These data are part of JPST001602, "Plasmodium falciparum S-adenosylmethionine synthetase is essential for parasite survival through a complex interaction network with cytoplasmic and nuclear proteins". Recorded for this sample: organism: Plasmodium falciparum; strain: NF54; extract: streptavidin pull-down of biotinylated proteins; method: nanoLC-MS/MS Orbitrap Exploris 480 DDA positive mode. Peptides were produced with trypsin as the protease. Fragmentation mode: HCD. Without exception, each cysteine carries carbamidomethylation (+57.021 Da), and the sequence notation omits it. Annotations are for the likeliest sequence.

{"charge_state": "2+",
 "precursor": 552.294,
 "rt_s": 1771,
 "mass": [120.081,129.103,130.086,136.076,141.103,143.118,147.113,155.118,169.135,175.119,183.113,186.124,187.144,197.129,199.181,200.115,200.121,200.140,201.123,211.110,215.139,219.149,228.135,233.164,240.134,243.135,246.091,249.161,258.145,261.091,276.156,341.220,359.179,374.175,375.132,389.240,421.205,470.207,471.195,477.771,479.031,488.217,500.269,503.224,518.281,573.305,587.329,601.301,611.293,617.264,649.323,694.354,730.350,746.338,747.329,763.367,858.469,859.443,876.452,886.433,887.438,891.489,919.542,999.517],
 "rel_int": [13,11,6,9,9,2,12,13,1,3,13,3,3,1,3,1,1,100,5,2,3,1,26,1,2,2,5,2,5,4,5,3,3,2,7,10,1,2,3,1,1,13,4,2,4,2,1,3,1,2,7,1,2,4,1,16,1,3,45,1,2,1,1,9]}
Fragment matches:
m/z 147.113: y1 +K
m/z 276.156: y2 +E
m/z 389.240: y3 +I
m/z 518.281: y4 +E
m/z 649.323: y5 +M
m/z 763.367: y6 +N
m/z 876.452: y7 +L
m/z 228.135: b2 +NI
m/z 341.220: b3 +L
m/z 129.103: y1-H2O
m/z 130.086: y1-NH3
m/z 258.145: y2-H2O
m/z 500.269: y4-H2O
m/z 746.338: y6-NH3
m/z 211.110: b2-NH3
m/z 200.140: a2
m/z 215.139: internal-EI-CO
m/z 243.135: internal-EI
m/z 246.091: internal-NM
m/z 261.091: internal-ME
m/z 374.175: internal-MEI
m/z 375.132: internal-NME
m/z 488.217: internal-LNME
Call: NILNMEIEK - 0.99
Modified residues: none
Calculated mass: 1102.5692 Da
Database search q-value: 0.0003
Order not fixed by the main ion series: N1-I2